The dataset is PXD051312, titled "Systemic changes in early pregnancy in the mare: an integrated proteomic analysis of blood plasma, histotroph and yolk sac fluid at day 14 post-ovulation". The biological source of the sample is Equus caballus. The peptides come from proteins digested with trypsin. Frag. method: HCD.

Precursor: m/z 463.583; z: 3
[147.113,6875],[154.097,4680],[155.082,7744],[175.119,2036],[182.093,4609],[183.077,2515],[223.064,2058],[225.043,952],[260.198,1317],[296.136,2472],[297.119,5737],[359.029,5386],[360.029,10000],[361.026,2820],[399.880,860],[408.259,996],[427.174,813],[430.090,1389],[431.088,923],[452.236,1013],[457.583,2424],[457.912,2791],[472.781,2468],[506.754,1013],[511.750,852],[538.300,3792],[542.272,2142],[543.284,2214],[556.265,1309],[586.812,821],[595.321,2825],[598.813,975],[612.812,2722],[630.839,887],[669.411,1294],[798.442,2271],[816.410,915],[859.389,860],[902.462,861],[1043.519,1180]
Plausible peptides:
  QANMEERKAALK - 99%
Mods: none
Calculated monoisotopic mass: 1387.7242 Da
Matched intensity: 45%
Backbone bonds with an ion: 7 of 11
From protein: Gelsolin (GSN, Q28372)
Organism: Equus caballus
Order not fixed by the main ion series: E6-A10
Peak annotations:
y1 147.113
y2 260.198
y7^2+ 408.259
y8^2+ 472.781
y9^2+ 538.300
y10^2+ 595.321
y11^2+ 630.839
y10-NH3^2+ 586.812
b2-H2O 182.093
b2-NH3 183.077
b3-H2O 296.136
b3-NH3 297.119
b4-H2O 427.174
b10-H2O^2+ 556.265
b11-H2O^2+ 612.812
prec-H2O^3+ 457.583
prec-NH3^3+ 457.912